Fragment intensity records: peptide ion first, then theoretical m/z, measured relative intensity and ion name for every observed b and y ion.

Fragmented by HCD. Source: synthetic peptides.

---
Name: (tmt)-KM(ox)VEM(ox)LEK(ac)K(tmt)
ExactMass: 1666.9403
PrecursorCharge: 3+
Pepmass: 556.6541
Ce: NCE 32
data:
  253.154: 80  # b2 2+
  273.694: 100  # y2 2+
  302.688: 140  # b3 2+
  338.216: 40  # y3 2+
  358.265: 30  # b1
  367.209: 270  # b4 2+
  376.276: 880  # y1
  394.758: 80  # y4 2+
  440.727: 330  # b5 2+
  468.275: 70  # y5 2+
  497.269: 70  # b6 2+
  505.301: 670  # b2
  532.797: 10  # y6 2+
  546.381: 1000  # y2
  561.790: 20  # b7 2+
  604.369: 280  # b3
  675.424: 650  # y3
  733.412: 200  # b4
  788.508: 320  # y4
  880.447: 80  # b5
  935.543: 100  # y5
  993.531: 10  # b6
  1064.586: 10  # y6
  1122.574: 10  # b7

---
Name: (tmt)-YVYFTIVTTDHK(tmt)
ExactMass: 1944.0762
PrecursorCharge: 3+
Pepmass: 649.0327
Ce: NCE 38
data:
  257.171: 430  # y2 2+
  314.684: 160  # y3 2+
  365.208: 140  # y4 2+
  376.276: 690  # y1
  393.234: 210  # b1
  415.732: 230  # y5 2+
  465.266: 90  # y6 2+
  492.302: 440  # b2
  513.335: 1000  # y2
  521.808: 20  # y7 2+
  628.362: 260  # y3
  655.365: 660  # b3
  729.409: 280  # y4
  802.434: 480  # b4
  830.457: 420  # y5
  903.481: 740  # b5
  929.525: 170  # y6
  1016.565: 180  # b6
  1042.609: 20  # y7
  1115.634: 60  # b7
  1143.657: 20  # y8
  1216.682: 20  # b8
  1432.756: 10  # b10

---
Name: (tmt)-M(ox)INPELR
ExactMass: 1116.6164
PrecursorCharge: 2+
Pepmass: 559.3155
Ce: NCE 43
data:
  175.119: 870  # y1
  288.203: 1000  # y2
  377.206: 100  # b1
  490.290: 50  # b2
  514.298: 150  # y4
  604.333: 80  # b3
  628.341: 80  # y5
  741.425: 130  # y6
  830.428: 30  # b5

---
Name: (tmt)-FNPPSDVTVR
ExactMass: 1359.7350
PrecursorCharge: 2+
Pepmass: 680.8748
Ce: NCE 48
data:
  175.119: 990  # y1
  274.187: 150  # y2
  375.235: 120  # y3
  377.239: 700  # b1
  387.211: 20  # y7 2+
  474.303: 760  # y4
  491.282: 1000  # b2
  588.334: 70  # b3
  589.330: 70  # y5
  676.362: 60  # y6
  772.419: 20  # b5
  773.415: 120  # y7
  870.468: 190  # y8
  887.446: 210  # b6
  984.511: 40  # y9
  986.514: 10  # b7